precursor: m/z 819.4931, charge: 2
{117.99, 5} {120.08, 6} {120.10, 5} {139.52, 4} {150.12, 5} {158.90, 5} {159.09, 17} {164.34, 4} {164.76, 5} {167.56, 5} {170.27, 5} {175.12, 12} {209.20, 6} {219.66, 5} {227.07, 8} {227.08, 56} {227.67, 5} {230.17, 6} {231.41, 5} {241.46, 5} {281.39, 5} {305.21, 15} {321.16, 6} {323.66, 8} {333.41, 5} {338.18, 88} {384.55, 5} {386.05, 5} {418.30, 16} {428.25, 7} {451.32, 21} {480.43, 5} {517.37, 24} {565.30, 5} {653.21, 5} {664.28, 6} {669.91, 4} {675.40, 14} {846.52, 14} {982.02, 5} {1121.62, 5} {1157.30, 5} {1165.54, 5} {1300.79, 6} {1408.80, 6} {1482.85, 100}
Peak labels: y2 = 338.18 | b2 = 517.37 | b1 = 418.30 | cleaved tag = 305.21 | b5 = 846.52 | y1 = 175.12 | b9 = 1300.79 | y2-NH3 = 321.16 | y9 = 1121.62
Putative IDs: {"(+304.21)-LVIESLLLDYR": "99%"}
Mods: a TMTpro tag on the N-terminus
Calculated mass: 1636.9724 Da
Intensity explained: 33%
Cleavages seen: 5 of 10
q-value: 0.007
Observed mass: 1636.972 Da
Order taken from the database: I3-S5, L6-D9

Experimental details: Proteolysis: trypsin. The instrument used was Orbitrap Exploris 480. Peaks come from MaxQuant's processed lists, in which most multiply charged fragments are given as 1+.